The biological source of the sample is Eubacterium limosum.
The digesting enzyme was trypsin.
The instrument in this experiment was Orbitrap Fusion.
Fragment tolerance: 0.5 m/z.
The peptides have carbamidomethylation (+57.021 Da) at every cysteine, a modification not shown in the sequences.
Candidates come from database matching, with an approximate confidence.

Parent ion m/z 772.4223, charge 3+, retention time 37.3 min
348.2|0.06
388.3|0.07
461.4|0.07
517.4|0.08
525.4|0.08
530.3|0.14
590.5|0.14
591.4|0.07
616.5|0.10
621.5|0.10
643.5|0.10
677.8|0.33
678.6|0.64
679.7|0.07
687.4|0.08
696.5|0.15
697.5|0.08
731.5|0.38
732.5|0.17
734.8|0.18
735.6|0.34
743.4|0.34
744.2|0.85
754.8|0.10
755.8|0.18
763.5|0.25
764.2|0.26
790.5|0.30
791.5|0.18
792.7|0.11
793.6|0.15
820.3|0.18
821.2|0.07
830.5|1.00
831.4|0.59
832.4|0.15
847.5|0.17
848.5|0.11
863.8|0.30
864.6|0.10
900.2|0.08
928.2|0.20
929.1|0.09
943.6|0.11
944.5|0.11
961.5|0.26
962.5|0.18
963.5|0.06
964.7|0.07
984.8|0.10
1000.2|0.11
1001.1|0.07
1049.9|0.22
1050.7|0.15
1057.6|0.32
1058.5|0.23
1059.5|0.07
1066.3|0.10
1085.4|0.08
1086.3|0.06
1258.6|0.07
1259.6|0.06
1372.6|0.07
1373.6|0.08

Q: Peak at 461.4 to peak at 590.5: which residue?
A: It works out to 129.1, which fits glutamate (E) (residue mass 129.0).

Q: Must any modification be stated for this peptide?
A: No, none to report.

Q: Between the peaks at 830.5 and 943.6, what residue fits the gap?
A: Subtraction gives 113.1, which matches the residue mass of leucine or isoleucine (L/I) (113.1).

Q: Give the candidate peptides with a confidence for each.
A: AIYIESLGNPSINIVDVEAVAK (99%)

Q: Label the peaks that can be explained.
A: 388.3 (y4), 517.4 (y5), 616.5 (y6), 731.5 (y7), 830.5 (y8), 943.6 (y9), 1057.6 (y10), 763.5 (y15^2), 820.3 (y16^2), 863.8 (y17^2), 928.2 (y18^2), 984.8 (y19^2), 1066.3 (y20^2), 348.2 (b3), 461.4 (b4), 590.5 (b5), 790.5 (b7), 847.5 (b8), 961.5 (b9), 1258.6 (b12), 1372.6 (b13), 743.4 (b14^2), 900.2 (b17^2), 964.7 (b18^2), 1000.2 (b19^2), 1049.9 (b20^2), 1085.4 (b21^2), 677.8 (y13^2 or b13-18^2), 591.4 (b5 M+1), 732.5 (y7 M+1), 791.5 (b7 M+1), 831.4 (y8 M+1), 848.5 (b8 M+1), 962.5 (b9 M+1), 1259.6 (b12 M+1)

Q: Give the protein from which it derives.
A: O-acetylhomoserine aminocarboxypropyltransferase (B2M23_03855, A0AAC9QSA2), residues 151 to 172 (shared; other genes: 2).

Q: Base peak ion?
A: The peak at m/z 830.5 is y8: the last 8 residues (VDVEAVAK), charge 1+.

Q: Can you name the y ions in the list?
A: y4, y5, y6, y7, y8, y9, y10, y15, y16, y17, y18, y19 and y20.